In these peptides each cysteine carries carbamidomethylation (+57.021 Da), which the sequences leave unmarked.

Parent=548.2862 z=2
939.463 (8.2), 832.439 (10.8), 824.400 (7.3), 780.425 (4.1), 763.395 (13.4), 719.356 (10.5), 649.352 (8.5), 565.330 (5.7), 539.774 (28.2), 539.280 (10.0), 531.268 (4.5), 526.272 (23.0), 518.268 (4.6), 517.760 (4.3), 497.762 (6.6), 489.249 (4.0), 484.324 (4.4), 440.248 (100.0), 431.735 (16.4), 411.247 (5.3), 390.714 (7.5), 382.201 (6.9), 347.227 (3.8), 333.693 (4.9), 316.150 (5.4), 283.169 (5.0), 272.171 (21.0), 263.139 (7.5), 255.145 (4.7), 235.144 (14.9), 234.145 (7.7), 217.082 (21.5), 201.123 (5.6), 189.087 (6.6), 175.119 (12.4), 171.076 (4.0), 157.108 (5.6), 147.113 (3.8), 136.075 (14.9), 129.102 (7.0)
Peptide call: TDVNTHRPR
Chance of being right: 0.99
Also possible: -
Chemical formula: C44H74N18O15
Theoretical neutral mass: 1094.5581 Da
Error: -0.2 ppm
Observed mass: 1094.558 Da
Cleavage: one end was not made by the enzyme
Ions assigned: y7^2 = 440.248, parent-NH3^2 = 539.774, b2 = 217.082, y2 = 272.171, y7-NH3^2 = 431.735, y6-NH3 = 763.395, y1 = 175.119, parent-H2O^2 = 539.280, y5-NH3 = 649.352, y6^2 = 390.714, b7 = 824.400, y6-NH3^2 = 382.201, a2 = 189.087, y8^2 = 497.762, y4 = 565.330, y1-H2O = 157.108, b3 = 316.150, y3-NH3 = 411.247, y4^2 = 283.169, y5^2 = 333.693, y2-NH3 = 255.145, y6 = 780.425, y8-NH3^2 = 489.249

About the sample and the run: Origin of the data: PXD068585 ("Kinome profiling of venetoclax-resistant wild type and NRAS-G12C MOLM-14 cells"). Species of origin: Homo sapiens. Conditions of this sample: strain: MOLM-14; material: cells; genotype: NRAS G12C; extract: multiplexed kinase inhibitor bead enrichment. The proteins underwent trypsin digestion. Precursors were fragmented using HCD; instrument: Q Exactive HF.